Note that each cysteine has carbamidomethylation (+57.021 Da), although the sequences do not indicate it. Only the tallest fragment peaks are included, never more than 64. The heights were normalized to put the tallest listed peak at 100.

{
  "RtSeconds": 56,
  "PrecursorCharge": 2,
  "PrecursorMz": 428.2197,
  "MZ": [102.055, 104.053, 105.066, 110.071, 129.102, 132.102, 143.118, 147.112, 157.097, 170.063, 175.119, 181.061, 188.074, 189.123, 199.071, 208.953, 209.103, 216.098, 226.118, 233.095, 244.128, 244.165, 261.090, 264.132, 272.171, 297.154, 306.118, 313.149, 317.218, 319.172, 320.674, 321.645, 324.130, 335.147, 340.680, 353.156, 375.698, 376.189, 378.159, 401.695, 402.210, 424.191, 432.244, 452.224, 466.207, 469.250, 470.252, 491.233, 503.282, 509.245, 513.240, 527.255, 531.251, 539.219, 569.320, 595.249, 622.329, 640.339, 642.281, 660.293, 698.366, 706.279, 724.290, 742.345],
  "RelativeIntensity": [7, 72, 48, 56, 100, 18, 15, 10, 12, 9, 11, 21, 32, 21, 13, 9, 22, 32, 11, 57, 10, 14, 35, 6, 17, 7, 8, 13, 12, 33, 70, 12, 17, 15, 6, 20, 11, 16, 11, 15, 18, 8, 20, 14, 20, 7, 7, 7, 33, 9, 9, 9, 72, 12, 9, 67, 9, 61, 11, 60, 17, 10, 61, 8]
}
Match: SQHADKGL
Confidence in the match: almost certain
Molecular formula: C35H58N12O13 | Theoretical neutral mass: 854.4246 Da | Precursor error: +0.3 ppm | Matched intensity: 31% | Bonds covered: 6 of 7 | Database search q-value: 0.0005 | From protein: Thioredoxin-related transmembrane protein 4 (TMX4, Q9H1E5) | Organism: Homo sapiens | Neutral mass: 854.425 Da | Order taken from the database: S1-Q2
Annotated peaks: y(6)^2 at 320.674 | y(6) at 640.339 | imm(H) at 110.071 | y(5) at 503.282 | b(2) at 216.098 | y(2) at 189.123 | b(3) at 353.156 | y(4) at 432.244 | y(1) at 132.102 | HAD internal at 324.130 | y(7)-17^2 at 376.189 | b(3)-18 at 335.147 | HADK internal at 452.224 | b(2)-17 at 199.071 | b(5) at 539.219 | y(3) at 317.218 | y(7)-18^2 at 375.698 | y(6)-18 at 622.329 | b(4) at 424.191
Further peaks fit a co-eluting peptide: MEEM[Oxidation]GSR, 2+, precursor 428.17. Ions: y(1) at 175.119 | b(2) at 261.090 | y(3) at 319.172 | y(4) at 466.207 | y(5) at 595.249 | y(6) at 724.290

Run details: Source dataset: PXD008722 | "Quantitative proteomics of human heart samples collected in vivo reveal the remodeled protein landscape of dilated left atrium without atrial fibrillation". Species: Homo sapiens. The sample: material: right atrium biopsy; clinical group: mitral valve regurgitation; fraction: 4. Proteolysis was carried out with trypsin. Measured on Q Exactive (HCD).